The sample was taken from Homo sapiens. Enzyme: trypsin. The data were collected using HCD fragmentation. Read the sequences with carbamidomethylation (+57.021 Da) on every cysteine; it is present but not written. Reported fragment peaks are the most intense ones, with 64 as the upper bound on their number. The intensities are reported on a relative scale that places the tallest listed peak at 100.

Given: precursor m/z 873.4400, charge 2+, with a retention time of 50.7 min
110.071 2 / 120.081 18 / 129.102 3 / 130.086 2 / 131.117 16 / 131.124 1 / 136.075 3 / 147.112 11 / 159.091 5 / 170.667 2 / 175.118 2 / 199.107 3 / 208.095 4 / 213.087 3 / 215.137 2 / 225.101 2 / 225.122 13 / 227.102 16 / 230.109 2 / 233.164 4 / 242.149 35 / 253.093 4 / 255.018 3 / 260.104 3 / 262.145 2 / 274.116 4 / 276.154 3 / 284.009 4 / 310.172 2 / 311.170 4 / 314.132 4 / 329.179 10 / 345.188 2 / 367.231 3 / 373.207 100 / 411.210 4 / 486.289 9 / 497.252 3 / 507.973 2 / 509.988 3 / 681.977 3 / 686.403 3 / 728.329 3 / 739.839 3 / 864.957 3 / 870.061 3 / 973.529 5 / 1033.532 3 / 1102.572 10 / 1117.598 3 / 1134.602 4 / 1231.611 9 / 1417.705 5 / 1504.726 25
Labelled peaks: 147.112 (y1), 276.154 (y2), 373.207 (y3), 486.289 (y4), 686.403 (y6), 973.529 (y8), 1102.572 (y9), 1231.611 (y10), 1417.705 (y11), 1504.726 (y12), 242.149 (b2), 329.179 (b3), 129.102 (y1-18), 130.086 (y1-17), 225.122 (b2-17), 311.170 (b3-18), 497.252 (b4-18), 199.107 (PE-28 internal), 227.102 (PE internal), 274.116 (SW internal), 159.091 (W immonium)
Rank 1: LQSWEETWSLIPEK [99%]
Modified residues: none; Matched intensity: 70%; Bonds covered: 10 of 13; Protein match: Pleckstrin homology domain-containing family H member 3 (PLEKHH3, Q7Z736); Residues: 74-87; Protein's organism: Homo sapiens; Neutral mass: 1744.865 Da; Order not shown by the fragments: L1-Q2, T7-W8, S9-L10